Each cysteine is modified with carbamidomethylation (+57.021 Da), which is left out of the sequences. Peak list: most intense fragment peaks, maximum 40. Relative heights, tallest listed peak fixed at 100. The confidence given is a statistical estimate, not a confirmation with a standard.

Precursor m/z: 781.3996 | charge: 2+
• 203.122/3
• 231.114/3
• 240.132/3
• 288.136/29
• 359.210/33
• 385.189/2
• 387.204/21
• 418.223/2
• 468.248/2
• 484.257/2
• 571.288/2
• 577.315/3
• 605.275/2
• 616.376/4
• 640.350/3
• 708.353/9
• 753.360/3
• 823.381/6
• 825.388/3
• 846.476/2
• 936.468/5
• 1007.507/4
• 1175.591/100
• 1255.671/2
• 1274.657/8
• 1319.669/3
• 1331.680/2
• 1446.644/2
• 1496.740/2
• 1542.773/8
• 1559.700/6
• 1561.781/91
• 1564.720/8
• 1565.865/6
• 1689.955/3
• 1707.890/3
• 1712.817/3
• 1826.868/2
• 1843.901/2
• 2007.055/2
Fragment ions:
- 203.122: a2
- 231.114: b2
- 240.132: int. PAA
- 288.136: b3
- 359.210: a4
- 387.204: b4
- 468.248: int. PAALD
- 484.257: b5
- 577.315: y5
- 708.353: y6
- 823.381: y7
- 936.468: y8
- 1007.507: y9
- 1175.591: y11
- 1274.657: y12
- 1331.680: y13
- 1561.781: precursor
Proposed peptide: MVGVPAALDMMLTGR, very high, 99%
Molecular formula: C66H116N18O19S3
Mass error: +1.3 ppm
Precursor neutral mass: 1560.785 Da
Residues the ladder does not order: M1-V2, M11-R15

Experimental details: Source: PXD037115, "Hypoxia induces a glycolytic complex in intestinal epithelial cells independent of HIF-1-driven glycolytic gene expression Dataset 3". Sample species: Homo sapiens. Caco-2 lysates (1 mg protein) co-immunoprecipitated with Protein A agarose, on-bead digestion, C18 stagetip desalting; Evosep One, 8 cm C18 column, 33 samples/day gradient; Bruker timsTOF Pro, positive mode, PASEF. Sample conditions: strain: Caco-2; material: cells. Proteins were subjected to digestion with trypsin. These are deconvoluted peaks, so an ion of higher charge, the precursor included, can appear at its 1+ m/z.